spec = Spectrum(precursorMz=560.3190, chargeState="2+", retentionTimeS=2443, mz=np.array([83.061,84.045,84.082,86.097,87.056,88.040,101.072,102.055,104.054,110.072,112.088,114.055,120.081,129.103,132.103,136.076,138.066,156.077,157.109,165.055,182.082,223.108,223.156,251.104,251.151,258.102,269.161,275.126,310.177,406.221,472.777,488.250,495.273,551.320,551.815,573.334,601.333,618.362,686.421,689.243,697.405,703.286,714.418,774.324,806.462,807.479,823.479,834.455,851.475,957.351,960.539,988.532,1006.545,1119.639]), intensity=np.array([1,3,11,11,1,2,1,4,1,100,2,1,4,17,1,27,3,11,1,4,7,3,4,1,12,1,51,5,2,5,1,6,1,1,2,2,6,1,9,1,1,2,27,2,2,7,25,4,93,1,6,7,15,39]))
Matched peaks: imm H = 110.072, b7 = 851.475, y2 = 269.161, b6 = 714.418, a7 = 823.479, y2-H2O = 251.151, imm L/I = 86.097, a6 = 686.421, b8 = 988.532, b4 = 488.250, a8 = 960.539, b5 = 601.333, y3 = 406.221, internal HH = 275.126, b7-NH3 = 834.455, imm E = 102.055, imm E-H2O = 84.045, a5 = 573.334, imm R-NH3 = 112.088, y1 = 132.103, precursor-H2O²⁺ = 551.320
Interpretation: RTTEILHHL
Confidence in the match: 0.99
Alternatives: n/a
Modified residues: none
Formula: C49H82N16O14
Calculated monoisotopic mass: 1118.6196 Da
Matched intensity: 68%
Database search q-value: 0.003
Protein match: HAUS augmin-like complex subunit 1 (HAUS1, Q96CS2)
Position in protein: 32-40
Species: Homo sapiens
Residues whose order the peaks leave open: R1-E4

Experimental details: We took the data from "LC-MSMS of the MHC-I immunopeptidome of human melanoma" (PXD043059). The sample analysed here came from Homo sapiens. Protease: none. Measurements were performed with orbitrap as the instrument.